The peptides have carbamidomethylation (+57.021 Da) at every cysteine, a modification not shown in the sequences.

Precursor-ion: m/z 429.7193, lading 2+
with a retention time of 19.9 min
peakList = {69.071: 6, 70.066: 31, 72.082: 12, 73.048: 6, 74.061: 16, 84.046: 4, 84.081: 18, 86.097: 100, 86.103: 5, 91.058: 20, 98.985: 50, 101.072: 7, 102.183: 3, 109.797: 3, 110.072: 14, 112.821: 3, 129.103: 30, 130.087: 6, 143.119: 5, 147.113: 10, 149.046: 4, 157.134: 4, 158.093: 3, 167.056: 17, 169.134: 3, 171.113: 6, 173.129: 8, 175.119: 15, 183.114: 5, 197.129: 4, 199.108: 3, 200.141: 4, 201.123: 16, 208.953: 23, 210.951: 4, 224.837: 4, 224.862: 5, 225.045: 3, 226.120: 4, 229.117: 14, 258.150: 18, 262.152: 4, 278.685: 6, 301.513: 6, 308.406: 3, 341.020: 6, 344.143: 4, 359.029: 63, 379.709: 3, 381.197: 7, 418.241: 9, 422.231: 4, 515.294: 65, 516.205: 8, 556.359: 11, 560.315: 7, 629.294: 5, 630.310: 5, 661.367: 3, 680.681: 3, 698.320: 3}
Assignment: IDDPGVSR [0.99]
PTMs: none
Theoretical neutral mass: 857.4243 Da
Mass error: -0.3 ppm
Bond coverage: 5 of 7
Source protein: DUF3662 and FHA domain-containing protein (OGH68_18790, A0ABY6I8J5)
Position in protein: 228-235
Organism: Streptomyces peucetius
Observed mass: 857.424 Da
Stretches of unproven order: I1-D2, G5-V6
Peak labels: imm(P) (70.066) | imm(V) (72.082) | imm(L/I) (86.097) | y1-NH3+ (158.093) | y1+ (175.119) | a2+ (201.123) | b2+ (229.117) | y5++ (258.150) | y2+ (262.152) | b3+ (344.143) | y4+ (418.241) | y5+ (515.294) | y6+ (630.310)

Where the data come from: The sample derives from Streptomyces peucetius subsp. caesius. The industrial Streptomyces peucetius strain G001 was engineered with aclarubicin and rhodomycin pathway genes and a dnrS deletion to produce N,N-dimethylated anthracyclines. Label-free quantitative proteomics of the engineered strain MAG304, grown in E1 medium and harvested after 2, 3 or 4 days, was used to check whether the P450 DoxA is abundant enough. Digestion: trypsin. For these measurements the instrument was Q Exactive HF and fragmentation was done by HCD.